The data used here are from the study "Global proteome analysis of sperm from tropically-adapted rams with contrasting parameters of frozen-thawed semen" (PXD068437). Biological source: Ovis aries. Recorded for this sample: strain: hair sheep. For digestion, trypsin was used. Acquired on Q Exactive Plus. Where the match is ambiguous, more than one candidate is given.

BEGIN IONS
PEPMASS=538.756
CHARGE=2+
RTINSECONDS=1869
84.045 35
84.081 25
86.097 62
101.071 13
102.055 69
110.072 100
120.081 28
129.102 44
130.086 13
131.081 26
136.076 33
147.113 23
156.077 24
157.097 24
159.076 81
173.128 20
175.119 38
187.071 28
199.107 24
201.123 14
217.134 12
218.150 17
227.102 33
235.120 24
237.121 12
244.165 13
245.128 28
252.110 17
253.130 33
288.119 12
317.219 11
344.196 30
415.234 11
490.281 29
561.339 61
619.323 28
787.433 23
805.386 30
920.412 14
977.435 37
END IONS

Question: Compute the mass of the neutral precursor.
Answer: The calculation (m/z − 1.00728) × 2 returns 1075.497 Da.

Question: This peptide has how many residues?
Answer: 10 residues.

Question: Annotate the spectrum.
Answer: imm E-H2O 84.045 | imm L/I 86.097 | imm E 102.055 | a2 129.102 | b2 157.097 | y1 175.119 | y4 490.281 | y5 619.323 | y7 805.386 | y8 920.412 | y9 977.435

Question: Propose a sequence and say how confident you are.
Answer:
1. VGDGEEAMLR: very strong, 99%
Probable co-eluting peptide: TGEPEPFVAK (2+), giving y1 147.113 | b2 159.076 | y2 218.150 | b3 288.119 | y3 317.219 | y5 561.339 | y7 787.433